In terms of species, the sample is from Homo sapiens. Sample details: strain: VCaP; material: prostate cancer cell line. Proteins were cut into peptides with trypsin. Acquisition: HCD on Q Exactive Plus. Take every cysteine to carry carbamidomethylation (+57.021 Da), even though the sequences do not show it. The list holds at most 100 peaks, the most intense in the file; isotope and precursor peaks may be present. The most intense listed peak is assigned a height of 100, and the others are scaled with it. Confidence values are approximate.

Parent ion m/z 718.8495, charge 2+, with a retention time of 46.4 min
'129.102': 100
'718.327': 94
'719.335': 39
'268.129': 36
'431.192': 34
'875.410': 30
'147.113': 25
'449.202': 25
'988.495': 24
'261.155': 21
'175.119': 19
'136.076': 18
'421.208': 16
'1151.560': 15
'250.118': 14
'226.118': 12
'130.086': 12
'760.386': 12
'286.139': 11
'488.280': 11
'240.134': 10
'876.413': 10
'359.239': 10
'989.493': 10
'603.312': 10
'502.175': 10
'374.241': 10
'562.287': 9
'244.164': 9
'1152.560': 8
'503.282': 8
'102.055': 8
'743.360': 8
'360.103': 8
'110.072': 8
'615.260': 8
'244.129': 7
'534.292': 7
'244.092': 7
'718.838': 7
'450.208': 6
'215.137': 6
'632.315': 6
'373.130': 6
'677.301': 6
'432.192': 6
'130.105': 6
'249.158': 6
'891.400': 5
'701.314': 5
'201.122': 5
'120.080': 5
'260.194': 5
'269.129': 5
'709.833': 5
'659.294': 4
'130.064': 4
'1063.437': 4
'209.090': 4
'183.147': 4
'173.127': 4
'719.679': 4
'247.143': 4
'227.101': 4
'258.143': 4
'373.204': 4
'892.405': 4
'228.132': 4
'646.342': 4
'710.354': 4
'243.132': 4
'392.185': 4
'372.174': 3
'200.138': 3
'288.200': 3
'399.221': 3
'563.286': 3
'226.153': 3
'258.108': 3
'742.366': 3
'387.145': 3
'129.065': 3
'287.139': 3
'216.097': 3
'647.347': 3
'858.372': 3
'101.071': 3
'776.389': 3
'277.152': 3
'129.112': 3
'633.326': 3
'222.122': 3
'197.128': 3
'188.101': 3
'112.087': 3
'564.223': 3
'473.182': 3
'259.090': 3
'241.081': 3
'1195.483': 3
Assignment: (fo)-EKYIDQEELNK
Chance of being right: 0.90
Competing matches: none
Calculated mass: 1435.6831 Da
Precursor mass error: +0.9 ppm
Matched intensity: 58%
Cleavages seen: 9 of 10
Annotated peaks:
imm Q 101.071
imm E 102.055
y1-H2O 129.102
y1-NH3 130.086
imm Y 136.076
y1 147.113
int LN-CO 200.138
int EL-CO 215.137
int DQ-CO 216.097
int LN 228.132
int EE-H2O 241.081
int EL 243.132
int DQ 244.092
y2-NH3 244.129
int YI-CO 249.158
int QE 258.108
a2 258.143
int EE 259.090
y2 261.155
b2-H2O 268.129
int YI 277.152
b2 286.139
b2 isotope 287.139
int EEL 372.174
y3 374.241
a3 421.208
b3-H2O 431.192
b3-H2O isotope 432.192
b3 449.202
b3 isotope 450.208
int DQEE 502.175
y4 503.282
a4 534.292
b4 562.287
b4 isotope 563.286
y5 632.315
b5-H2O 659.294
precursor-H2O(2+) 709.833
y6-H2O 742.366
y6-NH3 743.360
y6 760.386
y7-NH3 858.372
y7 875.410
y7 isotope 876.413
y8 988.495
y8 isotope 989.493
y9 1151.560
y9 isotope 1152.560